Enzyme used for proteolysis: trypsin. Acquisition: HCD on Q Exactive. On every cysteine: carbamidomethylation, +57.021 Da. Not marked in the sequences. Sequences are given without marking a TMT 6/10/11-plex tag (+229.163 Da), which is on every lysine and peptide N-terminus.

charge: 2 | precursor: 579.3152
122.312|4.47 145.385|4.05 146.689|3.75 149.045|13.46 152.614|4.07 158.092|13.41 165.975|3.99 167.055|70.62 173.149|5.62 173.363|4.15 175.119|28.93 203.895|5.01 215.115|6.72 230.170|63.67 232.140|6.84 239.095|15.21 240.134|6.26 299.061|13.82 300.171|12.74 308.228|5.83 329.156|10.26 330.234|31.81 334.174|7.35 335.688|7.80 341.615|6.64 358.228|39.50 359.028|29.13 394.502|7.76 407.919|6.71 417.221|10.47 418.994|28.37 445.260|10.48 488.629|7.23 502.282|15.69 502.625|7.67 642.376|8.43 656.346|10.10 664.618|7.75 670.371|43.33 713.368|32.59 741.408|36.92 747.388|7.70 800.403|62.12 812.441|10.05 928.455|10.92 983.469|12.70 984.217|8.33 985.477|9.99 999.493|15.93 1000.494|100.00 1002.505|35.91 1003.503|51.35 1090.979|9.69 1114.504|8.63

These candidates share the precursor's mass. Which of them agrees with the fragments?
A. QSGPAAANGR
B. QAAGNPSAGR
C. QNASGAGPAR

Best fit: A

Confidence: 99%
Ions assigned: y1-NH3 at 158.092; y1 at 175.119; y2-NH3 at 215.115; cleaved tag at 230.170; y2 at 232.140; int. PAA at 240.134; y3-NH3 at 329.156; a1 at 330.234; b1 at 358.228; y4 at 417.221; b2 at 445.260; b3 at 502.282; a5 at 642.376; y7 at 656.346; b5 at 670.371; y8 at 713.368; b6 at 741.408; y9 at 800.403; b7 at 812.441